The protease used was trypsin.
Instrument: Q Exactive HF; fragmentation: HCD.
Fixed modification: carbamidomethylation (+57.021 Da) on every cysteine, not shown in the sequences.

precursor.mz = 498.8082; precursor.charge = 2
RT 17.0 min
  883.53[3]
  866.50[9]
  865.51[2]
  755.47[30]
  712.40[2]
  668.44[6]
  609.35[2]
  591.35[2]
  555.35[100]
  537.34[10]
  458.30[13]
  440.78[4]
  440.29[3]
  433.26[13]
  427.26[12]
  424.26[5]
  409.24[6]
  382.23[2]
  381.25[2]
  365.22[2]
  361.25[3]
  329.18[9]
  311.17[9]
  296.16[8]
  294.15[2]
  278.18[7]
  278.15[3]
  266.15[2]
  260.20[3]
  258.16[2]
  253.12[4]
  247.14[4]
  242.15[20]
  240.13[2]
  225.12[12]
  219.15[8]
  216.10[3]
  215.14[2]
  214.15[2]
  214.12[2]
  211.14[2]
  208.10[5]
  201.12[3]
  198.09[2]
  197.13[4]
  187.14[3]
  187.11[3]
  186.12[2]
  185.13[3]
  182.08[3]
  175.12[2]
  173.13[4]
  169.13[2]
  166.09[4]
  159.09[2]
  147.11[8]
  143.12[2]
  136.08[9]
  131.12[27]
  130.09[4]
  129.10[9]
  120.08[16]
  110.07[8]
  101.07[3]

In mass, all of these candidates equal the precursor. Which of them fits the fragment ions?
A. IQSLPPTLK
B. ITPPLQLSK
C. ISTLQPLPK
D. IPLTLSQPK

Option A. Totals of matched b and y ions: 11 for A, 4 for B, 3 for C and 3 for D.

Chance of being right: 99%
Peaks accounted for: {"imm(Q)": 101.07, "y1-H2O": 129.10, "y1-NH3": 130.09, "y1": 147.11, "internal SL-CO": 173.13, "internal TL-CO": 187.14, "internal TL-H2O": 197.13, "internal QS-H2O": 198.09, "internal SL": 201.12, "internal LP": 211.14, "a2": 214.15, "internal TL": 215.14, "internal QS": 216.10, "b2-NH3": 225.12, "b2": 242.15, "y2": 260.20, "internal PPT-H2O": 278.15, "y5(2+)": 278.18, "internal PPT": 296.16, "b3-H2O": 311.17, "b3": 329.18, "y3": 361.25, "internal LPPT": 409.24, "b4-H2O": 424.26, "y8-H2O(2+)": 433.26, "y4-H2O": 440.29, "y4": 458.30, "y5-H2O": 537.34, "y5": 555.35, "y6": 668.44, "y7": 755.47, "y8-H2O": 865.51, "y8-NH3": 866.50, "y8": 883.53}